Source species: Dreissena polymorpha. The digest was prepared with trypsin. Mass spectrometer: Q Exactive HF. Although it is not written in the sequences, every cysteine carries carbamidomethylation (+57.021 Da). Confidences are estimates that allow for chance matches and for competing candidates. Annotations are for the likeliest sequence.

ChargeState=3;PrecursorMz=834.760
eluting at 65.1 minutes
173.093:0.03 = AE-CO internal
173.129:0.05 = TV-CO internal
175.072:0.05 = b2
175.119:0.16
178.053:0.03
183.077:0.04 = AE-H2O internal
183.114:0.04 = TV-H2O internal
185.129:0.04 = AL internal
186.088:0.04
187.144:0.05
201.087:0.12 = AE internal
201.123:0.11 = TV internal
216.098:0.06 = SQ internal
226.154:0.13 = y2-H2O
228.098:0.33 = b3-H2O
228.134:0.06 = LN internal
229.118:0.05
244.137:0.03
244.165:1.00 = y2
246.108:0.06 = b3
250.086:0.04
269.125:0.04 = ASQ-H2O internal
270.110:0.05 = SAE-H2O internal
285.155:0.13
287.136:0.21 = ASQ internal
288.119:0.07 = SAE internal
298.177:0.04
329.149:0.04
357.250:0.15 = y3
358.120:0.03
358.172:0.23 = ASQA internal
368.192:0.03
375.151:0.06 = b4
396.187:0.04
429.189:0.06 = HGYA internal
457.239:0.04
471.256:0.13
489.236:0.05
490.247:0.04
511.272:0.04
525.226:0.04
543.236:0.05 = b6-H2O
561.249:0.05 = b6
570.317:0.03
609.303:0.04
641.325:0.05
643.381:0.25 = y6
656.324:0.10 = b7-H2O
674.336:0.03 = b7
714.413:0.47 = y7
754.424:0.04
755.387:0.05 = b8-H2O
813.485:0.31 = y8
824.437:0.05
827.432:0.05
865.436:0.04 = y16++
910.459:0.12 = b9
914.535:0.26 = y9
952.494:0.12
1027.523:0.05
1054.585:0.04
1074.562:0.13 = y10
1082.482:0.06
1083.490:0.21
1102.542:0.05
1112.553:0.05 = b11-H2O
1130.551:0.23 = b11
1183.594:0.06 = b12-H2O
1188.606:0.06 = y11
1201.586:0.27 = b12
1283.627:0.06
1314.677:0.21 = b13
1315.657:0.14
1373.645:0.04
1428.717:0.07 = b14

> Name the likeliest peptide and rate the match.
SSAESVLVHGYALNCTVASQALPK
Confidence: 0.99

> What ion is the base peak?
m/z: 244.165 | Ion: y2 | Description: the last 2 residues (PK), charge 1+

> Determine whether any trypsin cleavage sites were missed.
Zero.

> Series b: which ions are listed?
b2, b3, b4, b6, b7, b9, b11, b12, b13 and b14.

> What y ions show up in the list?
y2, y3, y6, y7, y8, y9, y10, y11 and y16.